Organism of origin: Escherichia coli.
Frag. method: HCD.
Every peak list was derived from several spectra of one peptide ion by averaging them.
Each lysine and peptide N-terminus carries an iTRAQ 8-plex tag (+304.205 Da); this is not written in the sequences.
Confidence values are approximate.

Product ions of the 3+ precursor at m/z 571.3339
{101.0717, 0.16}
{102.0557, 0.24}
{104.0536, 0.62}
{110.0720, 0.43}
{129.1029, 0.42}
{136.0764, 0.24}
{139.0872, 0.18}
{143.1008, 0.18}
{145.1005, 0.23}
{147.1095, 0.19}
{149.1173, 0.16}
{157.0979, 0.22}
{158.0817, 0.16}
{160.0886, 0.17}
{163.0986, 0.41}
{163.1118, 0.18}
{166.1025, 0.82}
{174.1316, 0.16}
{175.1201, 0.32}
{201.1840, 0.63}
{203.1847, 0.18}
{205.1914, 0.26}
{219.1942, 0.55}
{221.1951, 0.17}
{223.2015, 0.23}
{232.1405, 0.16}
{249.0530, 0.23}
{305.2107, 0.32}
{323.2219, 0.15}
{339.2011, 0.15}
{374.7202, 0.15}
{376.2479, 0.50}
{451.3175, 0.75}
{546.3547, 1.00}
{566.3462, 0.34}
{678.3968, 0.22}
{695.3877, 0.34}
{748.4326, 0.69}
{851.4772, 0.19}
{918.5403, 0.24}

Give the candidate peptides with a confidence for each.
AVAMALGVEDK (confidence 0.99)

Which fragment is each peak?
Imm-E	102.0557
Imm-M	104.0536
whole tag	305.2107
b1	376.2479
y1	451.3175
b3	546.3547
y2	566.3462
y3	695.3877
b5	748.4326
y5	851.4772
b7	918.5403

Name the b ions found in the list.
b1, b3, b5 and b7.

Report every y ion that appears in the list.
y1, y2, y3 and y5.